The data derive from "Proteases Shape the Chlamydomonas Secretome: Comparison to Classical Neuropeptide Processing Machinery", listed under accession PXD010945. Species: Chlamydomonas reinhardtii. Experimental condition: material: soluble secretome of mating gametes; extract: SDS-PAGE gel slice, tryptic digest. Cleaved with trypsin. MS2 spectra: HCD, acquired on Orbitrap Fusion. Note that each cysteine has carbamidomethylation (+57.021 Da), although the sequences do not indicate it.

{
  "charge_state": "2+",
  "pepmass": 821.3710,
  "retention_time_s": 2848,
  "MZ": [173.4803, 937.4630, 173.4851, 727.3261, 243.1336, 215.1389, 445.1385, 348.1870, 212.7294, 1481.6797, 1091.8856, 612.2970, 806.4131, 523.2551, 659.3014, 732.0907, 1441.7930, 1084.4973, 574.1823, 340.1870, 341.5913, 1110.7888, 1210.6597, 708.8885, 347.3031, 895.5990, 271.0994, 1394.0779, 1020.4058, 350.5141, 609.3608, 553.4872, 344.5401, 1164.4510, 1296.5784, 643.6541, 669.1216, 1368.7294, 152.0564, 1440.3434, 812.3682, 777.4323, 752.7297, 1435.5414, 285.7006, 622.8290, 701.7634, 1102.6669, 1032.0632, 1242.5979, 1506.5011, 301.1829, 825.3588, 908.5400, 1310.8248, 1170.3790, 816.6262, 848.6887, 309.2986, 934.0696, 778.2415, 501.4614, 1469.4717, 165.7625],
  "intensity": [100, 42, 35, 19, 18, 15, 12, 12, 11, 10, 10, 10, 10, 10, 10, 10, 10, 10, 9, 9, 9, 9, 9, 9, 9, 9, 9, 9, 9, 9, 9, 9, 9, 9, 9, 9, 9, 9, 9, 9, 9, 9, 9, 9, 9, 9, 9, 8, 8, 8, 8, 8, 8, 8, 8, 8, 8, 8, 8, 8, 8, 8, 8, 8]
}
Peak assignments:
348.1870	y3+
612.2970	y5+
727.3261	y6+
937.4630	y8+
1084.4973	y9+
243.1336	b2+
215.1389	a2+
812.3682	precursor-H2O++
Proposed peptide: LEEGEM[Oxidation]PLN[Deamidated]TYSNK
ID confidence: 0.80